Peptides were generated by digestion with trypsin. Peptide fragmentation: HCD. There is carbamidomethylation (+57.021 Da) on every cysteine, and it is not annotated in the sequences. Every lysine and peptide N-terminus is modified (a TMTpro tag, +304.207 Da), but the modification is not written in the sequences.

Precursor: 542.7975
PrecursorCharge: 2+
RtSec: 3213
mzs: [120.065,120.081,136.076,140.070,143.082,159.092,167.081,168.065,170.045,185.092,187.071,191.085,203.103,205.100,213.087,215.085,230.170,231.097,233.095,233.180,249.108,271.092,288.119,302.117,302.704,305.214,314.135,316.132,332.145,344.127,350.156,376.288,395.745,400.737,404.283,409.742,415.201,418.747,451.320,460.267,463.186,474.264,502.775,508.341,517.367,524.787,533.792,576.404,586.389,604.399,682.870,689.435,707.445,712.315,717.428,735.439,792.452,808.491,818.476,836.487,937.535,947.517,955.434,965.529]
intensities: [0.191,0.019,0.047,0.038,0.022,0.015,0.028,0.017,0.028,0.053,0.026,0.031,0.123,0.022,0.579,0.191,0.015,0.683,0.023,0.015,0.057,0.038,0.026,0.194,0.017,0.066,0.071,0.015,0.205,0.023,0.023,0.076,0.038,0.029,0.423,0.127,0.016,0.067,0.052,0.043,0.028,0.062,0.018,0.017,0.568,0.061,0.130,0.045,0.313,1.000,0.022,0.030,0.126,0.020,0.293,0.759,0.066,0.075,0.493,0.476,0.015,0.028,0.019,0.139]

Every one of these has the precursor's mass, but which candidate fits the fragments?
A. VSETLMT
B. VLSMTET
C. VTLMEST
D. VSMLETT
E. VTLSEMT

Answer B: VLSMTET. Match counts for b and y ions: 3 for A, 9 for B, 3 for C, 5 for D and 3 for E.

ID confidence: 0.99
What each peak is:
m/z 120.065: y1
m/z 205.100: internal-MT-CO
m/z 215.085: internal-MT-H2O
m/z 231.097: y2-H2O
m/z 233.095: internal-MT
m/z 249.108: y2
m/z 305.214: tag ion
m/z 332.145: y3-H2O
m/z 350.156: y3
m/z 376.288: a1
m/z 404.283: b1
m/z 463.186: y4-H2O
m/z 517.367: b2
m/z 533.792: parent-H2O²⁺
m/z 576.404: a3
m/z 586.389: b3-H2O
m/z 604.399: b3
m/z 707.445: a4
m/z 717.428: b4-H2O
m/z 735.439: b4
m/z 808.491: a5
m/z 818.476: b5-H2O
m/z 836.487: b5
m/z 937.535: a6
m/z 947.517: b6-H2O
m/z 965.529: b6